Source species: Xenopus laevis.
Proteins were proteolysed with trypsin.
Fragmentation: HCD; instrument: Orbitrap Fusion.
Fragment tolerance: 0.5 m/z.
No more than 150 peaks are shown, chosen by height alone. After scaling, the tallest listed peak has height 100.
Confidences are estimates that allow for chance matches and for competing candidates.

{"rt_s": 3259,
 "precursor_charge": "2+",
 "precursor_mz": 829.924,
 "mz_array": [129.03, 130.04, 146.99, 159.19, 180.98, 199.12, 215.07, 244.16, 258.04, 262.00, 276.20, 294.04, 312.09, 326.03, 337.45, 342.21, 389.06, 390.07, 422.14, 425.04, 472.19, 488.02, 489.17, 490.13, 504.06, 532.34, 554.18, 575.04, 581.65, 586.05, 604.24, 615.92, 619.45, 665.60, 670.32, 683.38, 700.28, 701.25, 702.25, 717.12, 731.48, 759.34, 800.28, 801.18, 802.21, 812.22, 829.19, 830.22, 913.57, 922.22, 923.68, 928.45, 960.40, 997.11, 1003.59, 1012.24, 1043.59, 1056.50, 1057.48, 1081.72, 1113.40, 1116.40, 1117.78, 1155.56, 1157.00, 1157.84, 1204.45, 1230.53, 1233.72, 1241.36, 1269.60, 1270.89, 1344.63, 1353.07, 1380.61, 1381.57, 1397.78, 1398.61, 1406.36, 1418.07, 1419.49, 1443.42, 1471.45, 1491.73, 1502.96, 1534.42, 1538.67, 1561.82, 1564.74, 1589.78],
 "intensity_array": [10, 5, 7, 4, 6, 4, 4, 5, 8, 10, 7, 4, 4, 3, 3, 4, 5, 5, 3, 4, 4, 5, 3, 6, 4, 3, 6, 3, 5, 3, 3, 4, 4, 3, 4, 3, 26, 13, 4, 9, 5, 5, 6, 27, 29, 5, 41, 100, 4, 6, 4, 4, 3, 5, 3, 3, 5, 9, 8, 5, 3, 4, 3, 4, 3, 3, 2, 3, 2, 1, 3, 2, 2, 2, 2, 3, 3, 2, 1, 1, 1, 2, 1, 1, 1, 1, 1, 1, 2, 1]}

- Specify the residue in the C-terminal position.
  K, lysine.

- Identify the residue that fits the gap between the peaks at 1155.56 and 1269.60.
  Observed 114.04, residue mass 114.04, matched to asparagine (N).

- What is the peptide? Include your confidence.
    NM[Oxidation]QNVEQVPLTLEK (0.99)

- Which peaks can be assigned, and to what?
  129.03: y1-H2O, 146.99: y1, 258.04: y2-H2O, 262.00: b2, 276.20: y2, 389.06: y3, 390.07: b3, 472.19: y4-H2O, 490.13: y4, 504.06: b4, 575.04: a5, 586.05: b5-NH3, 683.38: y6-NH3, 700.28: y6, 701.25: y6 iso1, 1056.50: y9, 1155.56: y10, 1269.60: y11, 1380.61: y12-NH3, 1397.78: y12, 1398.61: y12 iso1

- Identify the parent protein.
  Proteasome subunit beta (LOC121393661, A0A8J1KR27), residues 183 to 196.

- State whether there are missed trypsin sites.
  Zero.